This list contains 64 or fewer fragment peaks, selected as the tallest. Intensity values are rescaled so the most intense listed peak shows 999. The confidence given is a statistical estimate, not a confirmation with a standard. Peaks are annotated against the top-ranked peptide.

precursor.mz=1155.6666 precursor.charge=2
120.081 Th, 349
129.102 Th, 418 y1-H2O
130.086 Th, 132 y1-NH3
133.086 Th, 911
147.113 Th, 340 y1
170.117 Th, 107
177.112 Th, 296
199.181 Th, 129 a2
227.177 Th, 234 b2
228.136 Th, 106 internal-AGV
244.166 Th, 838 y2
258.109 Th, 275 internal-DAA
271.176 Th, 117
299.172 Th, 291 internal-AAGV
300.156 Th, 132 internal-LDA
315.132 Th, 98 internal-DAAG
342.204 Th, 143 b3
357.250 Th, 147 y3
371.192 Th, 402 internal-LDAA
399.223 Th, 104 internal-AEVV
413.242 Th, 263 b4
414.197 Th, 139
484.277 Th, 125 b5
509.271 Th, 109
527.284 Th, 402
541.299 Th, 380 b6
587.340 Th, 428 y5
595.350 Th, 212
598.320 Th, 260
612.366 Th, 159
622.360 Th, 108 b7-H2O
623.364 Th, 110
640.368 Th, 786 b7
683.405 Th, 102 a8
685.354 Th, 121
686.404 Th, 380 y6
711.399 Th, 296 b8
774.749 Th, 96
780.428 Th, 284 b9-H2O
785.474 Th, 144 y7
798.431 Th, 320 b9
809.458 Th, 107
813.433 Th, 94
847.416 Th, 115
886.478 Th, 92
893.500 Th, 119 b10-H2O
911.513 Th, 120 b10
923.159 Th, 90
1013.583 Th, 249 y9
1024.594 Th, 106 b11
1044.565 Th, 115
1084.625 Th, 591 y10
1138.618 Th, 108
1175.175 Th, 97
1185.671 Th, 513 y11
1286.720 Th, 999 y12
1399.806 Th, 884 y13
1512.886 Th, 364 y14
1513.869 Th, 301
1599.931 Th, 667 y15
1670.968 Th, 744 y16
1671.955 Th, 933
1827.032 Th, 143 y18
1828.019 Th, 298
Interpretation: LLDAAGVASLLTTAEVVVTEIPK
Match confidence: very strong
Modifications: none | Molecular formula: C104H180N24O34 | Theoretical neutral mass: 2309.3094 Da | Mass error: +4.0 ppm | Bond coverage: 19 of 22 | Protein: 60 kDa heat shock protein, mitochondrial (HSPD1, P10809) | Residues: 529-551 | Taxon: Homo sapiens | Neutral mass: 2309.319 Da | Order taken from the database: E15-V16, T19-E20

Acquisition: Biological source: Homo sapiens. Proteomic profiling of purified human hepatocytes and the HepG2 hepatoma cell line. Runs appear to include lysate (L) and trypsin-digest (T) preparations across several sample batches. Sample details: method: Q Exactive, LC-MS/MS. Peptide fragmentation: HCD.